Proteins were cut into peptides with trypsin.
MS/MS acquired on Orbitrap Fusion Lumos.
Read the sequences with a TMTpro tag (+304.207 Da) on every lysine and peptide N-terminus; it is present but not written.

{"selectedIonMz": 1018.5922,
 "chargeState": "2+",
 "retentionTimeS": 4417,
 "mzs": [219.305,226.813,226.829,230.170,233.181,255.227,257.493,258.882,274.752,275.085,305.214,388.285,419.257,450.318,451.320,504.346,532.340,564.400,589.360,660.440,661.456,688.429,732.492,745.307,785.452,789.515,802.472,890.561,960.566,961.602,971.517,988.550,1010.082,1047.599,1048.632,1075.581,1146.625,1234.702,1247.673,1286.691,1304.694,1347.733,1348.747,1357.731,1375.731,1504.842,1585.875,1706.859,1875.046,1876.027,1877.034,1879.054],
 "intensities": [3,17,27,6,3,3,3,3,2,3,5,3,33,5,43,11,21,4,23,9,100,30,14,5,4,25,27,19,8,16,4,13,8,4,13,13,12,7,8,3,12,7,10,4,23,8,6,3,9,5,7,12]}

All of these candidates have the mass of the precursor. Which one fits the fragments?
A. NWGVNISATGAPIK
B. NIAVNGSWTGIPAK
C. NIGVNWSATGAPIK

Candidate C: NIGVNWSATGAPIK. Series b and y, matched ions: 16 for A, 11 for B and 23 for C.

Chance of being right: 0.99
Identified fragments:
intact tag: 305.214
b1: 419.257
y1: 451.320
a2: 504.346
b2: 532.340
y2: 564.400
b3: 589.360
a4: 660.440
y3: 661.456
b4: 688.429
y4: 732.492
b5-NH3: 785.452
y5: 789.515
b5: 802.472
y6: 890.561
y7: 961.602
b6-NH3: 971.517
b6: 988.550
parent-NH3²⁺: 1010.082
y8: 1048.632
b7: 1075.581
b8: 1146.625
y9: 1234.702
b9: 1247.673
b10-H2O: 1286.691
b10: 1304.694
a11: 1347.733
y10: 1348.747
b11-H2O: 1357.731
b11: 1375.731
y12: 1504.842
b13: 1585.875